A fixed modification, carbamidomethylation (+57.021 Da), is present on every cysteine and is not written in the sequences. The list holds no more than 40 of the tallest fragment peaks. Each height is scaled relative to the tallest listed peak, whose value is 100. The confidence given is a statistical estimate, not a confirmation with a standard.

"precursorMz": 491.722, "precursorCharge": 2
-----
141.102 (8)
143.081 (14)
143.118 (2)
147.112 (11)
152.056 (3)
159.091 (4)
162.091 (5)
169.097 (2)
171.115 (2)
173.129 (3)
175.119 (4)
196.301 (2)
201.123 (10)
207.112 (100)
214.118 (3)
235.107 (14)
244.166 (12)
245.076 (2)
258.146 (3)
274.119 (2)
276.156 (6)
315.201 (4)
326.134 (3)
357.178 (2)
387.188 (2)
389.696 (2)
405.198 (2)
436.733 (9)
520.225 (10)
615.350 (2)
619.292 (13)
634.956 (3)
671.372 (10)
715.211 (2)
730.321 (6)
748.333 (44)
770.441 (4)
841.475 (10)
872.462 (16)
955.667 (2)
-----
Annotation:
| m/z | ion |
|---|---|
| 207.112 | a2 |
| 748.333 | y6 |
| 235.107 | b2 |
| 619.292 | y5 |
| 147.112 | y1 |
| 520.225 | y4 |
| 276.156 | y2 |
| 730.321 | y6-H2O |
| 258.146 | y2-H2O |
| 245.076 | int(DE) |
| 387.188 | y3-H2O |
| 405.198 | y3 |
Candidate: SFEVDEEK
Certainty: 99%
Modified residues: none
Chemical formula: C42H63N9O18
Explained intensity: 60%
Bond coverage: 6 of 7
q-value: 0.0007
From protein: Small ribosomal subunit protein eS6 (rps-6, Q9NEN6)
Observed mass: 981.429 Da
Residues whose order the peaks leave open: S1-F2

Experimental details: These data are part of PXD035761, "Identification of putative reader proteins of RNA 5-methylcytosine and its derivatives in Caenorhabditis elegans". The sample was taken from Caenorhabditis elegans. Sample conditions: material: whole worm lysate, RNA bait pulldown; time: gravid adult; medium: NGM plates with E. coli HB101. The protein sample was treated with trypsin for digestion. Tandem mass spectra were obtained on Q Exactive. Multiply charged fragments may be listed at their singly charged m/z, since the data were charge-deconvoluted.